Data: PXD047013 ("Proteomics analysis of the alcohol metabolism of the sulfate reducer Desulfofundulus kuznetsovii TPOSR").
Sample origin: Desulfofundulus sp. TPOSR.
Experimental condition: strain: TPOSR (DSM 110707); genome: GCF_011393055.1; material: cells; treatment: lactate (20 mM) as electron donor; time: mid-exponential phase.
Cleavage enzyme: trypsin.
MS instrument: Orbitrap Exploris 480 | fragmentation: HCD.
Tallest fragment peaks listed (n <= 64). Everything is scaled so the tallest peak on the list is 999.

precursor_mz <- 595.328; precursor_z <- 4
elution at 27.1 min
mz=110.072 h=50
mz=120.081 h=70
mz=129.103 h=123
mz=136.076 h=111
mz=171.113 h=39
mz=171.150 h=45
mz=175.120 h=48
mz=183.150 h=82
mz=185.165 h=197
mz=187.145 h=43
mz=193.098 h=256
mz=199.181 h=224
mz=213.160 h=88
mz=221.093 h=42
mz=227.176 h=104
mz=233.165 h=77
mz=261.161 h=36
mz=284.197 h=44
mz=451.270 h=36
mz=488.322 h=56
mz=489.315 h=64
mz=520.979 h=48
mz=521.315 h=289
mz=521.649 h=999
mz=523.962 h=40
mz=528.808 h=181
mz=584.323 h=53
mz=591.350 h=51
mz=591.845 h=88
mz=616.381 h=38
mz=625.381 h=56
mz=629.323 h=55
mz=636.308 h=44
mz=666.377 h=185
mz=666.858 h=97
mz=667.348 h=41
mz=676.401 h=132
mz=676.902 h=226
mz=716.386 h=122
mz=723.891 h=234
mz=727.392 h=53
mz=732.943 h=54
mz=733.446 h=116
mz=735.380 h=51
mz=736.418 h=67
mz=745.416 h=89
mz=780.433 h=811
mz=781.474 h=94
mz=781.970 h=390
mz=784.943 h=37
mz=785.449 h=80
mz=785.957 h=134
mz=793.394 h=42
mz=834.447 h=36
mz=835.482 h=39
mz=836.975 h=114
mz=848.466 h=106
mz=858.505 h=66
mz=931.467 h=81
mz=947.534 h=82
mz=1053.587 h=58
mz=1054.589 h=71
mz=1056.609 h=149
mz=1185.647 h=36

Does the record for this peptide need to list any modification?
Yes, this peptide has oxidation on M11.

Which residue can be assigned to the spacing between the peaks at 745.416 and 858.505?
A residue mass of 113.084, that of leucine or isoleucine (L/I), matches the observed gap of 113.089.

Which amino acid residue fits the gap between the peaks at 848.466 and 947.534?
The observed gap, 99.068, agrees with the residue mass of valine (V), 99.068.

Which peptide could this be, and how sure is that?
VIVVHGDQVVM[+15.9949]EPTLEEALKR
ID confidence: 99%
Other possibilities: -

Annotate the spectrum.
110.072 immonium H, 175.120 y1+, 185.165 a2+, 213.160 b2+, 528.808 y9++, 584.323 y10-H2O++, 616.381 y5+, 716.386 y12++, 745.416 y6+, 848.466 b8+, 858.505 y7+, 947.534 b9+, 1056.609 y9+, 1185.647 y10+

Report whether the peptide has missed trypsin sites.
Yes, 1: after K20.

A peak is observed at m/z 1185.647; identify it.
Ion y10+ is the peak at m/z 1185.647: the last 10 residues (EPTLEEALKR), charge 1+.

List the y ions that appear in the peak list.
y1, y5, y6, y7, y9, y10 and y12.